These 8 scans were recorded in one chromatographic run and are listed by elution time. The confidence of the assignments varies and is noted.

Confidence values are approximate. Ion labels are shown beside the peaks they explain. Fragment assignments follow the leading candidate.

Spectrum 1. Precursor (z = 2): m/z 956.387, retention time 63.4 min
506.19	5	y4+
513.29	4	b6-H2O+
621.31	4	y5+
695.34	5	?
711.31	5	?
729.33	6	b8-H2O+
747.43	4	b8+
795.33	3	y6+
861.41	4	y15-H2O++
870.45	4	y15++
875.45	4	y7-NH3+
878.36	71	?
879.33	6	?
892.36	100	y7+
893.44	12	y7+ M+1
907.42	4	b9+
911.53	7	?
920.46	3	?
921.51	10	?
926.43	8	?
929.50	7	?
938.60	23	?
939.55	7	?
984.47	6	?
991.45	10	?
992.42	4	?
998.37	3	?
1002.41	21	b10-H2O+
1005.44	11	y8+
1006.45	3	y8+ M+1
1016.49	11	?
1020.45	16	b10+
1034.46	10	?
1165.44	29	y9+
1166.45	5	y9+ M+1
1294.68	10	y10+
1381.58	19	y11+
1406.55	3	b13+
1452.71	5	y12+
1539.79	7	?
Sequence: ATAESASEC(+57.02)LPC(+71.04)DC(+57.02)NGR
Probability correct: 0.90

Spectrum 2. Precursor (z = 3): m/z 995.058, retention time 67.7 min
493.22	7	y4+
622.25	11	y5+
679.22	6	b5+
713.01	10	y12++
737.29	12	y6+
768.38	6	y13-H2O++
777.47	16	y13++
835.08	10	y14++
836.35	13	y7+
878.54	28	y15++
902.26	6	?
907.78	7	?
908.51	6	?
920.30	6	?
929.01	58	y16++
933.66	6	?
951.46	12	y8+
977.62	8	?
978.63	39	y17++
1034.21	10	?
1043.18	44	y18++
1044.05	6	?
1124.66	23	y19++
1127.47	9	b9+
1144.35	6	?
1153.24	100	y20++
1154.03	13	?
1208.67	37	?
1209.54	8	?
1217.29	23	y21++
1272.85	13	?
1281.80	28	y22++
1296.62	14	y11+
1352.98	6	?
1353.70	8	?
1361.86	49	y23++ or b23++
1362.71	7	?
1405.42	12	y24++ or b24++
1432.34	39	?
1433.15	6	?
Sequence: C(+71.04)SC(+57.02)EQGYEVTSDEKGC(+57.02)QDVDEC(+57.02)ASR
Probability correct: 0.75

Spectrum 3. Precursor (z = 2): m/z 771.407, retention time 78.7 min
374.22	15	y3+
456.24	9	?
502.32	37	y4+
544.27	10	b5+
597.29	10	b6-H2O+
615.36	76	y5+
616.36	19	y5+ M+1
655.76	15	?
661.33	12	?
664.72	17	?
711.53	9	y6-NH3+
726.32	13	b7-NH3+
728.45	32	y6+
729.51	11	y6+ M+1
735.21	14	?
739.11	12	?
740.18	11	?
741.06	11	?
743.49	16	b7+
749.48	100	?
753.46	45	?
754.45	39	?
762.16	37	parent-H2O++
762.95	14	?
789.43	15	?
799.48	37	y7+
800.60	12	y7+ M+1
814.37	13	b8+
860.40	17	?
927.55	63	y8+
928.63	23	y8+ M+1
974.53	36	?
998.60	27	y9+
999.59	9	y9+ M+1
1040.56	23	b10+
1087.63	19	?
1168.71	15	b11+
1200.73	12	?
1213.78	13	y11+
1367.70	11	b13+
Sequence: AQESQAQAILQQAR
Probability correct: 0.99

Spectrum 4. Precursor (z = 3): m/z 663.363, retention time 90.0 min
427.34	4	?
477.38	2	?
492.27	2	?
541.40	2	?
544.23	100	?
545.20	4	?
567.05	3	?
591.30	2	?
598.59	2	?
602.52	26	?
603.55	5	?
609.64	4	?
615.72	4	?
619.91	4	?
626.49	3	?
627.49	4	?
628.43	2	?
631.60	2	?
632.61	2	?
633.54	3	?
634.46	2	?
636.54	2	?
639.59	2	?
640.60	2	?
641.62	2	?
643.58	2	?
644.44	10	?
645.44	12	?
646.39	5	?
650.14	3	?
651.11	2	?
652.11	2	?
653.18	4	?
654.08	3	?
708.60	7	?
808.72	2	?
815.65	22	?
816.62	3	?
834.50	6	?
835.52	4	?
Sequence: no reliable match

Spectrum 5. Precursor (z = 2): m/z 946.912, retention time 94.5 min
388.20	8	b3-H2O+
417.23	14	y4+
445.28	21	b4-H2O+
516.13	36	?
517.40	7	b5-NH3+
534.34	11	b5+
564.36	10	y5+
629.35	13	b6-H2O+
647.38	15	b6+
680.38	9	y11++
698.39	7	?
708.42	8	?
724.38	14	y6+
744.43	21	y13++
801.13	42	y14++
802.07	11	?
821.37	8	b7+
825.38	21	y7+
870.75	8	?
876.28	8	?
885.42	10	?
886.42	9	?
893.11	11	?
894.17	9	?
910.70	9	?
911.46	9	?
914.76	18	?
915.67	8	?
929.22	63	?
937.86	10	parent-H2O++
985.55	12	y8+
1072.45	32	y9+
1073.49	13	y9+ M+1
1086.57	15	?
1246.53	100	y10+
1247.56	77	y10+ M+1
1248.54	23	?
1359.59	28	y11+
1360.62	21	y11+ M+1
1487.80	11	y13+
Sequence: EYLGAIC(+71.04)SC(+57.02)TC(+57.02)FGGQR
Probability correct: 0.90

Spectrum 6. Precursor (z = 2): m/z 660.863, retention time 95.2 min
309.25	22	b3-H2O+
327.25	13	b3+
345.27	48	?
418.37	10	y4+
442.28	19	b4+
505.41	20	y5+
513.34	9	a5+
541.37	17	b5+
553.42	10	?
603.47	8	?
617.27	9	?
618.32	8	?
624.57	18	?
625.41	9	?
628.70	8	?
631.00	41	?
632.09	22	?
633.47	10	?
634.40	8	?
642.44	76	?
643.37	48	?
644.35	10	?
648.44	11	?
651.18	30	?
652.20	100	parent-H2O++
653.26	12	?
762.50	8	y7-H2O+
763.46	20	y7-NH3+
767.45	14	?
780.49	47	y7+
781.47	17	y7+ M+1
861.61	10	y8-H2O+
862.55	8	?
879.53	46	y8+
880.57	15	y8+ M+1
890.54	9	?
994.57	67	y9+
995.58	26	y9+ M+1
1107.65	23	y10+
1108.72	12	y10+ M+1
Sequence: (+27.99)-GKLDVQFSGLTK
Probability correct: 0.90

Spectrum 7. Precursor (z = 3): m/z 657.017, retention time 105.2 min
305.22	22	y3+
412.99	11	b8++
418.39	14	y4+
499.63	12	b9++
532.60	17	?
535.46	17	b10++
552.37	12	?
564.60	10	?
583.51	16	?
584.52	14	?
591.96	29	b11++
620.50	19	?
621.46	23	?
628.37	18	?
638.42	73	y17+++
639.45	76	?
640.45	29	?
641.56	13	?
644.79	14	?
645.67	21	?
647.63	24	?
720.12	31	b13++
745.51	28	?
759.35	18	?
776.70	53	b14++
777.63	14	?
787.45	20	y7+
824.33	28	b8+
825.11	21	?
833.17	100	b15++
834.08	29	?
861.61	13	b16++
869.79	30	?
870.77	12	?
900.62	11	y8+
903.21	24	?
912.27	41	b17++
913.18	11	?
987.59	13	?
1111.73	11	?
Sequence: GRDQGPNVC(+71.04)ALQQILGTK
Probability correct: 0.75

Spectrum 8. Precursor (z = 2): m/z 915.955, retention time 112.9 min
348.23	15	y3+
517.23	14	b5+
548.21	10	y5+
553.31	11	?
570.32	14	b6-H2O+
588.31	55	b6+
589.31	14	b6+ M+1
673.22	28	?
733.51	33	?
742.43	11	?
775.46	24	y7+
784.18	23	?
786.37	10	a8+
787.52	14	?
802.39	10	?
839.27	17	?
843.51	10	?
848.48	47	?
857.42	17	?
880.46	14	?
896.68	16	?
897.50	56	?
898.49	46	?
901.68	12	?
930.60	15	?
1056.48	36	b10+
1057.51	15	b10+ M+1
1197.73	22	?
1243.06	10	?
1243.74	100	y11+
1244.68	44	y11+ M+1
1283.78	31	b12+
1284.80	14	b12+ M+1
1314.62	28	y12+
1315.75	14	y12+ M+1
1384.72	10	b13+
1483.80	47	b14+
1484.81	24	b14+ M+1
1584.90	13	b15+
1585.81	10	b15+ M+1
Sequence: ASTEQAPELENLTVTEV
Probability correct: 0.90

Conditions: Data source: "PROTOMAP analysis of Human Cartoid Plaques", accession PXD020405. The origin of the sample is Homo sapiens. The study compares the proteome of ruptured (ulcerated) regions of human carotid atherosclerotic plaques with stable plaque tissue from the same specimens, using the PROTOMAP approach. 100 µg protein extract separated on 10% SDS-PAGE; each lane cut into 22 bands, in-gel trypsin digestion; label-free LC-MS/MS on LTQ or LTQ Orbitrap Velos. Recorded for this sample: material: carotid atherosclerotic plaque tissue; clinical group: carotid atherosclerosis; method: SDS-PAGE in-gel tryptic digest, label-free LC-MS/MS; fraction: gel band 2. Digestion was done with trypsin. Note that fragmentation was by CID. Fragment m/z values are accurate only to about 0.5.